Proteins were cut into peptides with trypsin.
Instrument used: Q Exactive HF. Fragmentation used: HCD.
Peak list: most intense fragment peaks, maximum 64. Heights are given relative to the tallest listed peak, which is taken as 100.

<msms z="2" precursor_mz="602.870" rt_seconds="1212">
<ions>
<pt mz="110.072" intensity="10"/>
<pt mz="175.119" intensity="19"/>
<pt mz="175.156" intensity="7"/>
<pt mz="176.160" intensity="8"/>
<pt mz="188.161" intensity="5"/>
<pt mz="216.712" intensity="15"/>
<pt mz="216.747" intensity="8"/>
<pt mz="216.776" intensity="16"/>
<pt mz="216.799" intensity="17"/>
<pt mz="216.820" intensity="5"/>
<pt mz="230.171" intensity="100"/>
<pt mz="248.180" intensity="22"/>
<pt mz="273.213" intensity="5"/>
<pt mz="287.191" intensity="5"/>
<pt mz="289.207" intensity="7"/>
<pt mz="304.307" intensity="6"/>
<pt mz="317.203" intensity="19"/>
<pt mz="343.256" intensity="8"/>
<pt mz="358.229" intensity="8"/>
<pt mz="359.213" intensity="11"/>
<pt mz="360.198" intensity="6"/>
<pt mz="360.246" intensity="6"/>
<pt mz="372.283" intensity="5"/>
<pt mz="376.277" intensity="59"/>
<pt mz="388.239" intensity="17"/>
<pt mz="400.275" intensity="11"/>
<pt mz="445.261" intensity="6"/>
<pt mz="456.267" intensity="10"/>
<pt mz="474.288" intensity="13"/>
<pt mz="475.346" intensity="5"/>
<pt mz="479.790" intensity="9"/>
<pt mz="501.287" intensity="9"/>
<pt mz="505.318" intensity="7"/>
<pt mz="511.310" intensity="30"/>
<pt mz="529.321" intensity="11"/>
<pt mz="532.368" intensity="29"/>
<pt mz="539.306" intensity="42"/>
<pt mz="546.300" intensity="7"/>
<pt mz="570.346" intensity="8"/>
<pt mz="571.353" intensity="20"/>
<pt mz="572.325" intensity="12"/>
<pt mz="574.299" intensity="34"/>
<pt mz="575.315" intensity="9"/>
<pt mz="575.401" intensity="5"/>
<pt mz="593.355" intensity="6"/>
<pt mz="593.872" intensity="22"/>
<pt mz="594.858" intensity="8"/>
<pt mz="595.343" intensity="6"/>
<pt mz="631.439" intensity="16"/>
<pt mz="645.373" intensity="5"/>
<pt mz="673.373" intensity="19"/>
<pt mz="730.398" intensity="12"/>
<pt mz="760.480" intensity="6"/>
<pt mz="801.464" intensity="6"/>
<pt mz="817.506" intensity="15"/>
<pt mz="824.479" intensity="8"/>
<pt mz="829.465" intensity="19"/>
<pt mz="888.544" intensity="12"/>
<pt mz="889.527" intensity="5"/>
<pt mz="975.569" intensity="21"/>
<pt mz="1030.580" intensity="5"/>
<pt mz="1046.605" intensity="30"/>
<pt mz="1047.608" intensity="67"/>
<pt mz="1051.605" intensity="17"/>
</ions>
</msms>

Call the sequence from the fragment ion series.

The neutral mass calculated from the precursor m/z 602.870 and charge 2+ is 1203.725 Da.

y ions: C-terminus first, starting mass water plus a proton (19.018):
y1 376.277: +357.259 = K(+229.16)
y2 475.346: +99.069 = V
y3 532.368: +57.022 = G
y4 631.439: +99.071 = V
y5 760.480: +129.041 = E
y6 817.506: +57.026 = G
y7 888.544: +71.038 = A
Step from the last y ion to MH+: 316.19 = S with the terminal +229.16

b ions read from the N-terminal end; the starting point is a proton (1.007):
b1 317.203: +316.196 = S with the terminal +229.16
b2 388.239: +71.036 = A
b3 445.261: +57.022 = G
b4 574.299: +129.038 = E
b5 673.373: +99.074 = V
b6 730.398: +57.025 = G
b7 829.465: +99.067 = V
MH+ minus water minus the last b ion: 357.26 = K(+229.16)

Match = [TMT6plex]-SAGEVGVK[TMT6plex], mass (calc.) = 1203.723 Da.

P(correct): 99%
Peak assignments:
| m/z | ion |
|---|---|
| 230.17 | intact tag |
| 289.21 | a1 |
| 317.20 | b1 |
| 360.25 | a2 |
| 376.28 | y1 |
| 388.24 | b2 |
| 445.26 | b3 |
| 475.35 | y2 |
| 532.37 | y3 |
| 574.30 | b4 |
| 593.87 | precursor-H2O++ |
| 631.44 | y4 |
| 673.37 | b5 |
| 730.40 | b6 |
| 760.48 | y5 |
| 817.51 | y6 |
| 829.47 | b7 |
| 888.54 | y7 |